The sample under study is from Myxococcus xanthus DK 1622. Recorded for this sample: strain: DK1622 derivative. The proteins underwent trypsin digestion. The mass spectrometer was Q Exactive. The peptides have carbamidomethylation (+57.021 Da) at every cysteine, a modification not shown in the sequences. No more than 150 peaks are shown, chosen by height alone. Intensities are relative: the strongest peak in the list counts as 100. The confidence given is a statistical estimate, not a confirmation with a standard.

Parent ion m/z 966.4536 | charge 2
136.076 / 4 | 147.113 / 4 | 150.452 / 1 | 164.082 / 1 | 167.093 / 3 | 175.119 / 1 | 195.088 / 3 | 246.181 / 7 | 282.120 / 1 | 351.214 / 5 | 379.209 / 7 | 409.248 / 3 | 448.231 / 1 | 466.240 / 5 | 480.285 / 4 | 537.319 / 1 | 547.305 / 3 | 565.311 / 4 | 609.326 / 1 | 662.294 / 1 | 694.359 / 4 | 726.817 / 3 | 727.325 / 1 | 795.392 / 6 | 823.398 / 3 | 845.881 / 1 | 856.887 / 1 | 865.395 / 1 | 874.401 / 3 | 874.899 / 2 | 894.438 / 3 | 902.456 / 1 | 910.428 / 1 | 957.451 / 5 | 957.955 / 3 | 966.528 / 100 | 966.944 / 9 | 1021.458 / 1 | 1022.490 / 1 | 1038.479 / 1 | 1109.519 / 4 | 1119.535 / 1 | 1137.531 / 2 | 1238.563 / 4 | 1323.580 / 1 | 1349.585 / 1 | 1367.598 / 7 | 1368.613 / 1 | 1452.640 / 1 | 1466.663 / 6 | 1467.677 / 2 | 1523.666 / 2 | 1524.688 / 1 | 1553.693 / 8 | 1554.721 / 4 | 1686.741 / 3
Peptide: ALGHSVEEAQDGEEAYVK
Confidence: 0.99
Modified residues: none | Chemical formula: C82H126N22O32 | Theoretical neutral mass: 1930.8908 Da | Mass error: +0.9 ppm | Intensity explained: 53% | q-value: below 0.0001 | Neutral mass: 1930.893 Da
Annotated peaks:
136.076  immonium Y
147.113  y(1)
167.093  int(GH-CO)
195.088  int(GH)
246.181  y(2)
282.120  int(GHS)
351.214  a(4)
379.209  b(4)
409.248  y(3)
448.231  b(5)-H2O
466.240  b(5)
480.285  y(4)
537.319  a(6)
547.305  b(6)-H2O
565.311  b(6)
609.326  y(5)
662.294  b(13)++
694.359  b(7)
726.817  b(14)++
727.325  b(14)++ isotope
795.392  y(7)
823.398  b(8)
845.881  y(15)++
865.395  y(16)-H2O++
874.401  y(16)++
874.899  y(16)++ isotope
894.438  b(9)
910.428  y(8)
957.451  p-H2O++
957.955  p-H2O++ isotope
1021.458  y(9)-NH3
1022.490  b(10)
1038.479  y(9)
1109.519  y(10)
1137.531  b(11)
1238.563  y(11)
1323.580  b(13)
1349.585  y(12)-H2O
1367.598  y(12)
1368.613  y(12) isotope
1452.640  b(14)
1466.663  y(13)
1467.677  y(13) isotope
1523.666  b(15)
1553.693  y(14)
1686.741  b(16)